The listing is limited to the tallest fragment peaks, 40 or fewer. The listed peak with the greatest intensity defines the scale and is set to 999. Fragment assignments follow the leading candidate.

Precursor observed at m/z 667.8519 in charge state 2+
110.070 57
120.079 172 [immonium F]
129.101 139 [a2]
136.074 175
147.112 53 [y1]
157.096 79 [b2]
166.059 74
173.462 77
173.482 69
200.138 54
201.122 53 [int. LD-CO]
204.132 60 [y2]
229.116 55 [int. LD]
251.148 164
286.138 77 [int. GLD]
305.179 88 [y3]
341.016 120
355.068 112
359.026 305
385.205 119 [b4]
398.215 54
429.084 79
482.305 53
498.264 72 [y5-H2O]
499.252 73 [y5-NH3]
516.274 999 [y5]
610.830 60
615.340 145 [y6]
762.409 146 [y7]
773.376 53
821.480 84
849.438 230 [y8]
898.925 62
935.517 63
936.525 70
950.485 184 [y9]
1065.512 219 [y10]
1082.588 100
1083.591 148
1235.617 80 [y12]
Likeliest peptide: VGLDTSFVPNTGK
Confidence: high, 99%
Molecular formula: C59H95N15O20; Error: +1.1 ppm; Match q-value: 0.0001; Precursor neutral mass: 1333.689 Da; Order taken from the database: P9-N10

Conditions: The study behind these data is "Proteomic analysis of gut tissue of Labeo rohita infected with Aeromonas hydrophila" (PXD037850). Species sampled: Labeo rohita. Recorded for this sample: material: intestine tissue; treatment: vehicle (PBS injection); time: 48 hours post infection. Protein digestion was performed with trypsin. Acquired on Orbitrap Fusion with HCD.